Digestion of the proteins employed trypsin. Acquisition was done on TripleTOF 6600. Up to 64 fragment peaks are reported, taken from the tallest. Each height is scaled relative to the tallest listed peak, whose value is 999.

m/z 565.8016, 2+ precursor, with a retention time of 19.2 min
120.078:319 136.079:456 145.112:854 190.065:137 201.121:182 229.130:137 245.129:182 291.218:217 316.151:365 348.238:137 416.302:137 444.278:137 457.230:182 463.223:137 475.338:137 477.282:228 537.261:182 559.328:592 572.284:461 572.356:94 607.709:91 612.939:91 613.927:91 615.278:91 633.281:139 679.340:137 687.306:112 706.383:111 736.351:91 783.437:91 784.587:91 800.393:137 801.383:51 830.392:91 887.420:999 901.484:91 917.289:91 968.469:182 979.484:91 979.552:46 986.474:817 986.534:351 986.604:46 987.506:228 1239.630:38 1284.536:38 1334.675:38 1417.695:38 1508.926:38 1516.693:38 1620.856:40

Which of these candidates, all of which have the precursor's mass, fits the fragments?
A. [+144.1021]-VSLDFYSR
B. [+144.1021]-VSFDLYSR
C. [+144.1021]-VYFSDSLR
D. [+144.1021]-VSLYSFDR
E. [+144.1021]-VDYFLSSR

It's A: [+144.1021]-VSLDFYSR.

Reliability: almost certain, 99%
Interpreted peaks:
mz,ion
120.078,imm. F
145.112,tag ion
245.129,y2-NH3
316.151,internal-SLD
416.302,a3
444.278,b3
463.223,internal-SLDF
559.328,b4
572.284,y4
687.306,y5
706.383,b5
800.393,y6
801.383,y6 isotope
887.420,y7